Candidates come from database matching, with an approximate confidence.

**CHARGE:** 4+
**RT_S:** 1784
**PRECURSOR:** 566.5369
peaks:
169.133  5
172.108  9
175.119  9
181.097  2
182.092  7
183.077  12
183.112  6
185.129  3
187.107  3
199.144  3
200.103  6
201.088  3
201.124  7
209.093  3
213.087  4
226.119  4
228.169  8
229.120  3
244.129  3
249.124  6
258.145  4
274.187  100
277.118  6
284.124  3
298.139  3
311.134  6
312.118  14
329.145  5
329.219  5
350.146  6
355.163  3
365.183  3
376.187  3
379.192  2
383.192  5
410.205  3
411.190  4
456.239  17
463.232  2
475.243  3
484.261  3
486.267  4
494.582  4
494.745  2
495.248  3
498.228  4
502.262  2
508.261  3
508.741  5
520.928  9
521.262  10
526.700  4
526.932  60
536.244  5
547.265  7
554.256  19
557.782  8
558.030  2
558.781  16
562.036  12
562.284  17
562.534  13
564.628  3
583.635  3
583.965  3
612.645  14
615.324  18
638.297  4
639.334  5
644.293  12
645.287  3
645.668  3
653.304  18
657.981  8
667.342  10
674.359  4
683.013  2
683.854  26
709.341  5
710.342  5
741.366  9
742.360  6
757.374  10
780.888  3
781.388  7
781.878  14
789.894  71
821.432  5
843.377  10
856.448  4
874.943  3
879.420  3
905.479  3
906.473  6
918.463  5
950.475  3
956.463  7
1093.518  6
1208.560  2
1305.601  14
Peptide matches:
1. QAEVSGIPDHLTNC(cam)VRPDVR | 0.99
Modifications: carbamidomethylation on C14
Calculated monoisotopic mass: 2262.1175 Da
Error: +0.4 ppm
Bonds covered: 14 of 19
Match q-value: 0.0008
Protein match: Autotaxin (ENPP2, A0A3Q2HYR4)
Residues: 787-806
Measured neutral mass: 2262.118 Da
Residues the ladder does not order: Q1-A2, N13-R16, P17-D18
Fragment matches: 172.108 -> a2 | 175.119 -> y1 | 182.092 -> b2-H2O | 183.077 -> b2-NH3 | 187.107 -> internal VS | 200.103 -> b2 | 201.088 -> internal AE | 201.124 -> internal EV-CO | 213.087 -> internal PD | 226.119 -> internal VSG-H2O | 229.120 -> internal EV | 244.129 -> internal VSG | 258.145 -> internal SGI | 274.187 -> y2 | 311.134 -> b3-H2O | 312.118 -> b3-NH3 | 329.145 -> b3 | 350.146 -> internal PDH | 383.192 -> internal GIPD | 410.205 -> b4-H2O | 411.190 -> b4-NH3 | 456.239 -> y11^3+ | 463.232 -> internal IPDH | 486.267 -> y4 | 494.582 -> y12^3+ | 508.261 -> y8^2+ | 508.741 -> b10-H2O^2+ | 526.932 -> y13^3+ | 554.256 -> b6-H2O | 558.781 -> y9^2+ | 562.036 -> p-H2O^4+ | 562.284 -> p-NH3^4+ | 562.534 -> p-NH3^4+ M+1 | 564.628 -> y14^3+ | 583.635 -> y15^3+ | 583.965 -> y15^3+ M+1 | 612.645 -> y16^3+ | 615.324 -> y10^2+ | 645.668 -> y17^3+ | 667.342 -> b7-H2O | 683.854 -> y11^2+ | 741.366 -> y12^2+ | 780.888 -> y13-H2O^2+ | 781.388 -> y13-NH3^2+ | 789.894 -> y13^2+ | 874.943 -> y15^2+ | 879.420 -> b9-H2O | 918.463 -> y16^2+

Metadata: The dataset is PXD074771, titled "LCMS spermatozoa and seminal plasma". The sample analysed here came from Equus caballus. Sample details: material: seminal plasma. For digestion, trypsin was used. Acquired on Q Exactive HF with HCD.